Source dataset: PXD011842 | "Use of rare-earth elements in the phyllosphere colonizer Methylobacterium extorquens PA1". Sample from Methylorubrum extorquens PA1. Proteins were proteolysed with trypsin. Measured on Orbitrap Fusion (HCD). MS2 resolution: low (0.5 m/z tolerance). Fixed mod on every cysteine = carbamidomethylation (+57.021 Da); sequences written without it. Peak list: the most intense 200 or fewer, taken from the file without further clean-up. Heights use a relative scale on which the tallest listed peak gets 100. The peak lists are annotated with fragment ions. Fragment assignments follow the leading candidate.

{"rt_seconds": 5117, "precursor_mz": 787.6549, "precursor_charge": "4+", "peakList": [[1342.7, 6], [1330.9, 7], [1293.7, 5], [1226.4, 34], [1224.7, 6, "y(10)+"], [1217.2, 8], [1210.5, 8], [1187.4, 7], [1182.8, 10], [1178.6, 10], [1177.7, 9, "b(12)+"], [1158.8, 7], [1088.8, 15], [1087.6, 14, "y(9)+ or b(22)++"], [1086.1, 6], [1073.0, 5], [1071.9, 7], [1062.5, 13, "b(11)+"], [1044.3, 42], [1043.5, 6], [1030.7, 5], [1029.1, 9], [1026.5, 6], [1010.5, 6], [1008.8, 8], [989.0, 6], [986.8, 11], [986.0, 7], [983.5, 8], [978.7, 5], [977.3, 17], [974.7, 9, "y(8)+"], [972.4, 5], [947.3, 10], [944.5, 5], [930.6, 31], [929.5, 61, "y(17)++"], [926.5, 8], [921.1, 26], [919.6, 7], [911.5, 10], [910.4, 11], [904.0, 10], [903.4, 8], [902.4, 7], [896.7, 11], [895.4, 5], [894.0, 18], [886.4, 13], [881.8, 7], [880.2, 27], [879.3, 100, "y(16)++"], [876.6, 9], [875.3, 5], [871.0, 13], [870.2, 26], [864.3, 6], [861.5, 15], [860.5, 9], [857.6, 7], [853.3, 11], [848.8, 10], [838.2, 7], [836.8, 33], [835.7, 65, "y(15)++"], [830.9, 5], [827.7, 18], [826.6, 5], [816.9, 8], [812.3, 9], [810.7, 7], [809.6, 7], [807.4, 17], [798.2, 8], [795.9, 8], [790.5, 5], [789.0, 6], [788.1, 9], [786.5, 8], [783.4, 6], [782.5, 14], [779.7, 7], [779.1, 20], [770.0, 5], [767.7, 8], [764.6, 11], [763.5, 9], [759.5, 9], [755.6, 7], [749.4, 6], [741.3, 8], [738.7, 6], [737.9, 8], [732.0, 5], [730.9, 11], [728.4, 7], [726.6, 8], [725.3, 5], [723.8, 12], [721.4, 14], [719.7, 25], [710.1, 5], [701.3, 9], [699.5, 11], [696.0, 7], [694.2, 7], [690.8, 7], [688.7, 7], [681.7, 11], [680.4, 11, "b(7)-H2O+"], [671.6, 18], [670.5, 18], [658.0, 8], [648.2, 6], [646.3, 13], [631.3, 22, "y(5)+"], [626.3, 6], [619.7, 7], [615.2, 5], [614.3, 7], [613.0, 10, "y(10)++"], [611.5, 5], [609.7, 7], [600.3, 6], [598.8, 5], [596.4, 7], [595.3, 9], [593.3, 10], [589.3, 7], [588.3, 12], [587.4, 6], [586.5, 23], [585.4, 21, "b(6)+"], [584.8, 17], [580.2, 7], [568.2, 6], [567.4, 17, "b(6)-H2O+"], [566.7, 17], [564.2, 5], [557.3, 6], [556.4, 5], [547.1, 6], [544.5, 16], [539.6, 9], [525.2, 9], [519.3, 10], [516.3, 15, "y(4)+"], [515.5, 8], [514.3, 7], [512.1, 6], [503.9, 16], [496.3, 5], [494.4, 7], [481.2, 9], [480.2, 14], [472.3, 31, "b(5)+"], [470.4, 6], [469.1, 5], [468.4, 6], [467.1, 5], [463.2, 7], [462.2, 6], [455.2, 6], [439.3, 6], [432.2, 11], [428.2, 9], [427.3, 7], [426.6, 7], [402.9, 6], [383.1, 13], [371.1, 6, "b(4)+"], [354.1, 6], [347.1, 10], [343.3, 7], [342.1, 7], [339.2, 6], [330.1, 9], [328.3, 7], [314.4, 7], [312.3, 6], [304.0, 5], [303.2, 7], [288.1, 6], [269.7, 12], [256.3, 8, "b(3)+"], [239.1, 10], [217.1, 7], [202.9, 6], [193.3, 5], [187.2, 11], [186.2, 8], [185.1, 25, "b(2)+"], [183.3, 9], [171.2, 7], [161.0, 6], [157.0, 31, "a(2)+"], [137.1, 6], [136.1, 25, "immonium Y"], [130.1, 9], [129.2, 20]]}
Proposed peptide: ALADTIISGGYDITSGGTDN[Deamidated]HLMLVDLQKK, probability 0.95
Modifications: deamidation on N20
Precursor error: +3.2 ppm
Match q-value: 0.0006
Taxon: Methylorubrum extorquens
Stretches of unproven order: A1-L2, I7-Y11, G16-N20, H21-L22, M23-V25, L27-K30